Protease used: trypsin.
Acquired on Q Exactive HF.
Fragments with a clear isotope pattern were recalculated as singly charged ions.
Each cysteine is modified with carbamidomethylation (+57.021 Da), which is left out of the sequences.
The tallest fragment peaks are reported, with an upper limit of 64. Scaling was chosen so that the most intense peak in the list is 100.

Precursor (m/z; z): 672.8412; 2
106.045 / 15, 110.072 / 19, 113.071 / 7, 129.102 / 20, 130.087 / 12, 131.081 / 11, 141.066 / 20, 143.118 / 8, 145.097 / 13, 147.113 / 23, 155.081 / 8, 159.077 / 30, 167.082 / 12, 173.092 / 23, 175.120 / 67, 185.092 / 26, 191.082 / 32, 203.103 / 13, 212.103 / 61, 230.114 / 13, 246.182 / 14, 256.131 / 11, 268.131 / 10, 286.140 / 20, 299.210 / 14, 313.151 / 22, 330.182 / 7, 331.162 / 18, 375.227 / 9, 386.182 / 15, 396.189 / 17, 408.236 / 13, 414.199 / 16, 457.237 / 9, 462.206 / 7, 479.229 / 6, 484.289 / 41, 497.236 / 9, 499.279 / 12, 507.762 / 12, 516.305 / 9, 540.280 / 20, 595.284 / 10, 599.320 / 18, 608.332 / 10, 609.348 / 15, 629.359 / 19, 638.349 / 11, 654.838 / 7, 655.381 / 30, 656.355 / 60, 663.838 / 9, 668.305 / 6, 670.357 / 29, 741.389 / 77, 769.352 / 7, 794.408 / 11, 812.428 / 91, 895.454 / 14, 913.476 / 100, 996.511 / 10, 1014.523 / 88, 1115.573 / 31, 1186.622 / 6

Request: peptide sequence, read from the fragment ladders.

In neutral form, the 2+ precursor at m/z 672.8412 has a mass of 1343.668 Da.

We read the y series from the C-terminus, starting from water plus a proton (19.018):
y1 147.113: +128.095 = K
y2 246.182: +99.069 = V
y4 484.289: +238.107 = possibly H + T
y5 599.320: +115.031 = D
y6 670.357: +71.037 = A
y7 741.389: +71.032 = A
y8 812.428: +71.039 = A
y9 913.476: +101.048 = T
y10 1014.523: +101.047 = T
y11 1115.573: +101.050 = T
y12 1186.622: +71.049 = A
MH+ minus the last y ion: 158.05 = possibly A + S, or G + T

b series from the N-terminal end, starting value H+ (1.007):
b2 159.077: +158.070 = possibly A + S, or G + T
b3 230.114: +71.037 = A
b4 331.162: +101.048 = T

From these steps alone: [gap 158.070]ATTTAAAD[gap 238.107]VK.

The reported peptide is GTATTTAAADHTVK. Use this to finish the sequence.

The gap of 158.070 is GT, calculated 158.069.
The gap of 238.107 is HT, calculated 238.107.
The whole peptide comes to 1343.668 Da, against 1343.668 measured.

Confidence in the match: secure, 99%
Peaks accounted for: 110.072 is imm. H, 129.102 is y1-H2O, 130.087 is y1-NH3, 131.081 is a2, 141.066 is b2-H2O, 145.097 is TA-CO internal, 147.113 is y1, 155.081 is TA-H2O internal, 159.077 is b2, 173.092 is TA internal, 185.092 is TT-H2O internal, 203.103 is TT internal, 212.103 is b3-H2O, 230.114 is b3, 246.182 is y2, 313.151 is b4-H2O, 331.162 is b4, 414.199 is b5-H2O, 457.237 is y9^2+, 484.289 is y4, 507.762 is y10^2+, 599.320 is y5, 663.838 is parent-H2O^2+, 670.357 is y6, 741.389 is y7, 794.408 is y8-H2O, 812.428 is y8, 895.454 is y9-H2O, 913.476 is y9, 996.511 is y10-H2O, 1014.523 is y10, 1115.573 is y11, 1186.622 is y12